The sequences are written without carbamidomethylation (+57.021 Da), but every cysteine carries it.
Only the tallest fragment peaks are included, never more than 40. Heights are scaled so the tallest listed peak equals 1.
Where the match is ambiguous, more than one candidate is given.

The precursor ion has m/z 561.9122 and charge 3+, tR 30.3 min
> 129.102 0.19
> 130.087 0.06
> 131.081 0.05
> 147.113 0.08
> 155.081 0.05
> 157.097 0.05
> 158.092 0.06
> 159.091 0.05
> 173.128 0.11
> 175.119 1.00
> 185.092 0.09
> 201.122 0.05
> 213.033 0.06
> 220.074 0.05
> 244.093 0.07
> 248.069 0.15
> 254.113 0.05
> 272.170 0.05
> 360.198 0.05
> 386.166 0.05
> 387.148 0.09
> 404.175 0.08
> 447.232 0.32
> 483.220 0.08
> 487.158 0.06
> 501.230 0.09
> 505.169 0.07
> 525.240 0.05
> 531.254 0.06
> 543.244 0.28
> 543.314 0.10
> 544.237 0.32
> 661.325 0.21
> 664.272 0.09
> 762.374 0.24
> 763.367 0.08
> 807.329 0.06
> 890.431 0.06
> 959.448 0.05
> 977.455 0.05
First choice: SCSSTPSSGATVDSGQR
Posterior probability: 0.99
Alternative assignments: none close
Modified residues: only the fixed ones | Intensity explained: 56% | Bond coverage: 8 of 16 | Species: Mus musculus | Residues the ladder does not order: S1-C2, S3-S7, G9-A10, V12-D13, G15-Q16
Fragment matches: 157.097 PS-CO internal | 158.092 y1-NH3 | 173.128 TV-CO internal | 175.119 y1 | 185.092 PS internal | 201.122 TV internal | 220.074 a2 | 248.069 b2 | 360.198 y3 | 447.232 y4 | 501.230 PSSGAT internal | 505.169 b5-H2O | 661.325 y6 | 762.374 y7 | 890.431 y9 | 959.448 y10-H2O | 977.455 y10

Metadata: The sample comes from Mus musculus. The sample: material: whole brain lysate immunoprecipitate; treatment: anti-Gαo IP, GTPγS; dose: 100 µM nucleotide; extract: gel plug in-gel tryptic digest. Digestion protease: trypsin. The instrument in this experiment was Q Exactive Plus.